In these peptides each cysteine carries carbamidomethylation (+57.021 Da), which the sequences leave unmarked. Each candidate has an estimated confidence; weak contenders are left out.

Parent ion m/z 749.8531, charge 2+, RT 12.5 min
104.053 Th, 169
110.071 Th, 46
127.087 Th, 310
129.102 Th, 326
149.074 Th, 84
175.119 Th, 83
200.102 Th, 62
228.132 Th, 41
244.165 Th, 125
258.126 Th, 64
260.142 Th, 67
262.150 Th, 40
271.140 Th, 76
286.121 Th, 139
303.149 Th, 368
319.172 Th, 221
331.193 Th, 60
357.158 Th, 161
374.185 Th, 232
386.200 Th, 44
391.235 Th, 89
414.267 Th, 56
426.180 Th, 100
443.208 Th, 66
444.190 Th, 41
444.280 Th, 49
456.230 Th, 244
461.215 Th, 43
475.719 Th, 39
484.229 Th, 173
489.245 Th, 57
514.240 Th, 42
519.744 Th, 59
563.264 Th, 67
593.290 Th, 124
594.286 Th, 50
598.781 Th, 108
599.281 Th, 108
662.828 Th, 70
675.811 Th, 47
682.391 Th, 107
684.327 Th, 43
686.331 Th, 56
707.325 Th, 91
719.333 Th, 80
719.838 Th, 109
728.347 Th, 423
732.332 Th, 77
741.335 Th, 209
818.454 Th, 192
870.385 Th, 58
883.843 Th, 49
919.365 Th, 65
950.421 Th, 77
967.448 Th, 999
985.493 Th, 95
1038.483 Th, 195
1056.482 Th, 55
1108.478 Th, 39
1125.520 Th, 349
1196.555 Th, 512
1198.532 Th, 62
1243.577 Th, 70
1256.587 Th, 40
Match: [Carbamyl]-MKASAPYNHHGSR
Reliability: confident, 99%
Monoisotopic mass: 1497.6895 Da
Explained intensity: 60%
Bonds covered: 11 of 12
From protein: Cleavage and polyadenylation specificity factor subunit 7 (CPSF7, Q8N684)
Position in protein: 311-323
Organism: Homo sapiens
Stretches of unproven order: P6-Y7
Fragment ions: immonium M = 104.053, immonium H = 110.071, y1 = 175.119, y2 = 262.150, b2-17 = 286.121, b2 = 303.149, y3 = 319.172, b3-17 = 357.158, b3 = 374.185, b4-18 = 443.208, b4-17 = 444.190, y4 = 456.230, b4 = 461.215, y8-17^2 = 475.719, y8^2 = 484.229, b5-18 = 514.240, y9^2 = 519.744, y10^2 = 563.264, y5 = 593.290, y11^2 = 598.781, y11^2 iso1 = 599.281, y12^2 = 662.828, y6 = 707.325, parent-17^2 = 741.335, y8-17 = 950.421, y8 = 967.448, y9 = 1038.483, y10 = 1125.520, y11 = 1196.555

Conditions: This one is from Homo sapiens. Sample details: strain: LoVo. Note that fragmentation was by HCD.